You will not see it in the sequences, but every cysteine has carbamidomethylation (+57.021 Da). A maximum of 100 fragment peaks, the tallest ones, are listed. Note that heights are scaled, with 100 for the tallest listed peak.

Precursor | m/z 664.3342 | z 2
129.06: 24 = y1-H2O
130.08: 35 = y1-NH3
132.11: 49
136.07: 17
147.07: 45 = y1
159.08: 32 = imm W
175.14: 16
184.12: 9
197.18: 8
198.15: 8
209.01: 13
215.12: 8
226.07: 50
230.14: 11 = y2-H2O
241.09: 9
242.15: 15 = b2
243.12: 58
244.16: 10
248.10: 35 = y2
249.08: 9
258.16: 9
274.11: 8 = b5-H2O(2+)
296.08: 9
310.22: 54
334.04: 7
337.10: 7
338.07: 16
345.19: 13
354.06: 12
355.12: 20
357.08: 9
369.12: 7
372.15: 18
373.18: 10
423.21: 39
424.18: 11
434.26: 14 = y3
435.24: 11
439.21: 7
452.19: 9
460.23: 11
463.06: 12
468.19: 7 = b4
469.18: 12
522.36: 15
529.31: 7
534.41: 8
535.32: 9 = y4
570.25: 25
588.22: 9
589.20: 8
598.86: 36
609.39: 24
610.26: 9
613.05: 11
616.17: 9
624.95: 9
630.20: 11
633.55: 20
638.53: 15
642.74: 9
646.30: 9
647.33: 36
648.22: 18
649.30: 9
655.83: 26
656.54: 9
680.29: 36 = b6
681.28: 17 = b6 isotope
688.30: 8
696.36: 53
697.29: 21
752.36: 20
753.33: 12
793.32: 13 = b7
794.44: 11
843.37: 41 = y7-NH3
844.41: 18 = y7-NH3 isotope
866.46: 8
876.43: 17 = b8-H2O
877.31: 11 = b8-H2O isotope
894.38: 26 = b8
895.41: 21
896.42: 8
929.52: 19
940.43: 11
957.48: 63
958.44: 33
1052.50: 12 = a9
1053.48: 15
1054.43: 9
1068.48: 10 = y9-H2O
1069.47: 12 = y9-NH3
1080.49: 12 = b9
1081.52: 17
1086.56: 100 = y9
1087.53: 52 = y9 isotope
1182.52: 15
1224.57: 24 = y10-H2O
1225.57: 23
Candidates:
1) [Formyl]-GRPEPDITWTK - 80%
Precursor neutral mass: 1326.654 Da

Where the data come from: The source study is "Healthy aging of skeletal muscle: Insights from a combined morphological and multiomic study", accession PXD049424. Organism of origin: Homo sapiens. The sample: material: skeletal muscle biopsy; clinical group: healthy (no neuromuscular disorder); extract: whole tissue protein lysate, tryptic digest. The peptides result from digestion with trypsin. Spectra were acquired by HCD fragmentation; the instrument was Orbitrap Fusion Lumos. Fragments were measured at unit resolution, so match them within 0.5 m/z.